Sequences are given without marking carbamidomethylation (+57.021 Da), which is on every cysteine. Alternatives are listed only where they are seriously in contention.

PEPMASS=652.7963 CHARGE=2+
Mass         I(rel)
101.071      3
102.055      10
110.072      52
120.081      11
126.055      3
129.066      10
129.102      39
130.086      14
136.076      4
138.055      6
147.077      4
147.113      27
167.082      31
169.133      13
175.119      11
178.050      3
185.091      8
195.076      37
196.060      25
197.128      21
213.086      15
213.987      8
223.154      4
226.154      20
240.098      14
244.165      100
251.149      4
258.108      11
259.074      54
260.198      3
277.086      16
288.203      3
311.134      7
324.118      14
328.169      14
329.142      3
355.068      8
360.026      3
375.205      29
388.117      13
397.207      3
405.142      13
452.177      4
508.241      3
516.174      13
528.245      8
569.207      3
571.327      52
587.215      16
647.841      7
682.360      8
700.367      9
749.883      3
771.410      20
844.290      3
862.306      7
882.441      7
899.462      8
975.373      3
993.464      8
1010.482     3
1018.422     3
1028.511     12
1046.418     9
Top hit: EM[Oxidation]EQAEPVMPK (prob. 0.99)
Bonds covered: 8 of 10; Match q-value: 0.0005; Precursor neutral mass: 1303.578 Da; Order taken from the database: E1-M2, P7-V8
Ions assigned: 101.07 -> imm. Q | 102.06 -> a1 | 129.10 -> y1-H2O | 130.09 -> y1-NH3 | 147.11 -> y1 | 169.13 -> PV-CO internal | 197.13 -> PV internal | 213.09 -> b2-CH4SO | 226.15 -> y2-H2O | 240.10 -> EQ-H2O internal | 244.17 -> y2 | 258.11 -> EQ internal | 259.07 -> b2-H2O | 277.09 -> b2 | 328.17 -> PVM internal | 375.21 -> y3 | 388.12 -> b3-H2O | 397.21 -> AEPV internal | 405.14 -> M[Oxidation]EQ internal | 516.17 -> b4-H2O | 571.33 -> y5 | 587.22 -> b5-H2O | 682.36 -> y6-H2O | 700.37 -> y6 | 771.41 -> y7 | 882.44 -> y8-NH3 | 899.46 -> y8 | 1028.51 -> y9

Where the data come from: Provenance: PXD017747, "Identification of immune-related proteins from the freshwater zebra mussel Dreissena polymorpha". This sample is of Dreissena polymorpha origin. Digested with trypsin. The instrument was Q Exactive HF.